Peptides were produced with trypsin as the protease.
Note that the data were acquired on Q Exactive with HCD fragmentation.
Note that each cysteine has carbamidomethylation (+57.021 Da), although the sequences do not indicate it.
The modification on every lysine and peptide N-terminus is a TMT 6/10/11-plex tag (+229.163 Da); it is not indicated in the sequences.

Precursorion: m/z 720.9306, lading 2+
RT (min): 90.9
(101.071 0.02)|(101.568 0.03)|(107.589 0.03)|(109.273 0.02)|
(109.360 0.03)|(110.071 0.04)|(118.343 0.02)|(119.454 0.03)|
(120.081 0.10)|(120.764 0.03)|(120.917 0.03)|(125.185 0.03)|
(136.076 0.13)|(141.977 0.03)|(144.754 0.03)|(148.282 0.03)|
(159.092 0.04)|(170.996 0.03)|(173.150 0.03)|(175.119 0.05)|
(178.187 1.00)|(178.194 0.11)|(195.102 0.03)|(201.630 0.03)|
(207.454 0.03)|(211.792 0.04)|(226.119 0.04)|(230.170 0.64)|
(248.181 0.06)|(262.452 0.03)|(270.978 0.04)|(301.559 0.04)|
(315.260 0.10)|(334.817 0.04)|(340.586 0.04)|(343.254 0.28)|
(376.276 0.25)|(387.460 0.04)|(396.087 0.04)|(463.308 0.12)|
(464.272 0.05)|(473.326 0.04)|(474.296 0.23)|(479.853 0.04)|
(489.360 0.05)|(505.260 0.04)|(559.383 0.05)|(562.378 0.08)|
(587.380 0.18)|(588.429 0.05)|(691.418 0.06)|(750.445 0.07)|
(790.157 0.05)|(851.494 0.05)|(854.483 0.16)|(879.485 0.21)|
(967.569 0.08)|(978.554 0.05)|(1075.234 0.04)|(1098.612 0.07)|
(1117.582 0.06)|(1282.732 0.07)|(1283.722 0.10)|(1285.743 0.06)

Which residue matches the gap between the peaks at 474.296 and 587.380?
Here the gap is 113.084, a match for leucine or isoleucine (L/I) with its residue mass of 113.084.

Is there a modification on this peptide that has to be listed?
Modifications to report: none.

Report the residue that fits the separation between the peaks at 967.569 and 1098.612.
Gap 131.043: methionine (M), residue mass 131.040.

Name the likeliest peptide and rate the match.
LMIYEVSK, confident

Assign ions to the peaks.
mz,ion
230.170,intact tag
343.254,b1
376.276,y1
474.296,b2
879.485,b5
587.380,b3
854.483,y5
136.076,immonium Y
463.308,y2
315.260,a1
967.569,y6
562.378,y3
750.445,b4
1098.612,y7
691.418,y4
851.494,a5
978.554,b6
559.383,a3

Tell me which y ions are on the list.
y1, y2, y3, y4, y5, y6 and y7.

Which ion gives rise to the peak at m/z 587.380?
It is b3 at m/z 587.380: the first 3 residues (LMI), charge 1+.

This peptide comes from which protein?
Immunoglobulin lambda variable 2-8 (IGLV2-8, P01709), residues 67 to 74.

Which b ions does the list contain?
b1, b2, b3, b4, b5 and b6.